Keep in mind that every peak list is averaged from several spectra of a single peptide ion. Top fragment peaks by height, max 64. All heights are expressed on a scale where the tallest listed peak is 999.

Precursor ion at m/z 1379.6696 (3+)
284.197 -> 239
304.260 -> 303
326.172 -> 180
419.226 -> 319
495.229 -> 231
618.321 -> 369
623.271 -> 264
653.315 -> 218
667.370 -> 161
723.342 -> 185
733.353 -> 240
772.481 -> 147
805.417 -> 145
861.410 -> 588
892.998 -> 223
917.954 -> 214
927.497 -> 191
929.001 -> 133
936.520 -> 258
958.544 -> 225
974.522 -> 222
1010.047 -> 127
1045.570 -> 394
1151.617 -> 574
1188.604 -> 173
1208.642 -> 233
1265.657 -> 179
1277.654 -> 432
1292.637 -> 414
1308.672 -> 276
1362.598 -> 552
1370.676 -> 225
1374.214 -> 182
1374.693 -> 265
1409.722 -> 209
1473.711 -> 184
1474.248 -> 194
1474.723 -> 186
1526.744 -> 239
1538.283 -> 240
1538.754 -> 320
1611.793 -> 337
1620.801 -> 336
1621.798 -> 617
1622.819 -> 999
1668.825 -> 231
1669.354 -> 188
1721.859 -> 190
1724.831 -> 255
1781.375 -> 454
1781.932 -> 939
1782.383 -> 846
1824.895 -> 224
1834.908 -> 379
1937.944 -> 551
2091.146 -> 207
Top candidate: N[Deamidated]M[Oxidation]PESPEIFEQAMSNLPDAFSPQLLFLDADRNTLIR
Posterior probability: 90%
Formula: C182H282N46O60S2
Matched intensity: 32%
Explained peaks:
1151.617,y20²⁺
1937.944,y34²⁺
1781.375,y31²⁺
1045.570,y18²⁺
1611.793,y28²⁺
1308.672,y23²⁺
1374.693,y24²⁺ 13C
936.520,y16²⁺
1538.283,y27²⁺
958.544,y8
1824.895,y32²⁺
892.998,y15²⁺
653.315,int. PESPEI
1409.722,y25²⁺
927.497,y16-H2O²⁺
1473.711,y26²⁺
1374.214,y24²⁺
326.172,int. LPD
667.370,y11²⁺
772.481,y6
1010.047,y17²⁺

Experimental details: The biological source of the sample is Escherichia coli. Peptide fragmentation: HCD.